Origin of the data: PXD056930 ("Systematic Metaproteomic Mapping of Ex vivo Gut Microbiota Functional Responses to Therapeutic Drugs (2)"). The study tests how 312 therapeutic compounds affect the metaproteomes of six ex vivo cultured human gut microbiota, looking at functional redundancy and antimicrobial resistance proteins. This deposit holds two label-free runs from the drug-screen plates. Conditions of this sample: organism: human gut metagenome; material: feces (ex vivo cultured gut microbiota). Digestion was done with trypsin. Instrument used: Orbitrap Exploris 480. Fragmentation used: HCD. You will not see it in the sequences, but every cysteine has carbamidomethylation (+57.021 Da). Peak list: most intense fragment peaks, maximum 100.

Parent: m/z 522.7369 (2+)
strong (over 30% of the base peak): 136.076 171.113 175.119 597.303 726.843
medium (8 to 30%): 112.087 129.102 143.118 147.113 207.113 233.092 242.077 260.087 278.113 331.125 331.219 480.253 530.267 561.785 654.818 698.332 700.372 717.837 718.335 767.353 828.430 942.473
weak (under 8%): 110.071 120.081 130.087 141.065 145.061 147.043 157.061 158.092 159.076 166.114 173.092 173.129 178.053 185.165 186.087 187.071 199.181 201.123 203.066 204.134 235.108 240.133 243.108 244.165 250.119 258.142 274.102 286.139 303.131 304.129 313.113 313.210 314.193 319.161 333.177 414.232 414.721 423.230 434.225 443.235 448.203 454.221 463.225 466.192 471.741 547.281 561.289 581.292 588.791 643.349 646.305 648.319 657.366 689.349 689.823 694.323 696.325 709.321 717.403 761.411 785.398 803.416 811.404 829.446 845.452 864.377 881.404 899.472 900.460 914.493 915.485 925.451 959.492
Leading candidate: YNADFTGEK
Estimated confidence: very high
Lower-ranked matches: nothing close
PTMs: none
Formula: C46H65N11O17
Theoretical neutral mass: 1043.4560 Da
Explained intensity: 20%
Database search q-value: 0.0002
Neutral mass: 1043.459 Da
Ions assigned: 120.08: imm F, 129.10: y(1)-H2O, 130.09: y(1)-NH3, 136.08: imm Y, 147.11: y(1), 250.12: a(2), 258.14: y(2)-H2O, 278.11: b(2), 333.18: y(3), 434.23: y(4), 581.29: y(5), 696.33: y(6), 767.35: y(7), 864.38: y(8)-NH3, 881.40: y(8)